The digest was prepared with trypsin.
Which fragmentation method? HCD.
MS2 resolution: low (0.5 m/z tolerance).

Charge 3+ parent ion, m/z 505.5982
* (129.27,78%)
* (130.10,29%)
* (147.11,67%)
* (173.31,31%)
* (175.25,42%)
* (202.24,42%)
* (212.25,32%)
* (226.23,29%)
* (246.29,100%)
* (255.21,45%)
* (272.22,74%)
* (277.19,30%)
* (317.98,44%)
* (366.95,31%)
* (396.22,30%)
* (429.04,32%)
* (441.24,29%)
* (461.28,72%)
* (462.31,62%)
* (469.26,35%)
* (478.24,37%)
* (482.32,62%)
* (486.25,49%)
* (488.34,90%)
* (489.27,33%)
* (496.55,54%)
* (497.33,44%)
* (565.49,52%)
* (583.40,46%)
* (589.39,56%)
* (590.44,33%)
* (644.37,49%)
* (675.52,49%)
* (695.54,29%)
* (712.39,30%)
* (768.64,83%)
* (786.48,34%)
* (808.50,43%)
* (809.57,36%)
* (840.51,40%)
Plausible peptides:
1) DRPLTEQNVTDVK [99%]
Modified residues: none | Formula: C63H107N19O24 | Cleavages seen: 8 of 12 | Taxon: Deinococcus radiodurans | Precursor neutral mass: 1513.773 Da
Fragment matches:
ion	m/z
y2	246.29
b2	272.22
y1	147.11
b4	482.32
y4	462.31
y6	675.52
b5	583.40
b7	840.51
b6	712.39